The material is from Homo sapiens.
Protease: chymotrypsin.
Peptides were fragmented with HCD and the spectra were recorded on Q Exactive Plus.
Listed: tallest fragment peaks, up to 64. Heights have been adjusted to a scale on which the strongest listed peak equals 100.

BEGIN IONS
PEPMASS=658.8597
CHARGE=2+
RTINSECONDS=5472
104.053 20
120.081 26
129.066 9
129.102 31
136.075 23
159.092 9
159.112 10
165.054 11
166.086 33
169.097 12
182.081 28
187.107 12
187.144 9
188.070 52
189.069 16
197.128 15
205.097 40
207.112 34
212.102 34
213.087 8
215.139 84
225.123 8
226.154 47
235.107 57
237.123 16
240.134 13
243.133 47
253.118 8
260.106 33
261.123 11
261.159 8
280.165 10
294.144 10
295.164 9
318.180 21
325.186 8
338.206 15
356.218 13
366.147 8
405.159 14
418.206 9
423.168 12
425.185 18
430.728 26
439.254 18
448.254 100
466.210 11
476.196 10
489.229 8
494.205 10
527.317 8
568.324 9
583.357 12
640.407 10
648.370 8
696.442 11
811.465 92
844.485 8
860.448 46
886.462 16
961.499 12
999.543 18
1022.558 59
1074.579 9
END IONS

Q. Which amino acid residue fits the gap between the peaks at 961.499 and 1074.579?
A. The separation is 113.080, consistent with leucine or isoleucine (L/I) at residue mass 113.084.

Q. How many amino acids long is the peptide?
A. 12 residues in total.

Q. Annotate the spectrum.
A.
y4 448.254
a2 215.139
b2 243.133
y8 860.448
y2-H2O 205.097
y1 166.086
y8++ 430.728
F immonium 120.081
b4-H2O 439.254
b3-H2O 338.206
b3 356.218
y9 961.499
y10 1074.579
y6 648.370
b2-H2O 225.123

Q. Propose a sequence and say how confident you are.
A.
#1 EILTPN(deam)SIPKGF [secure, 98%]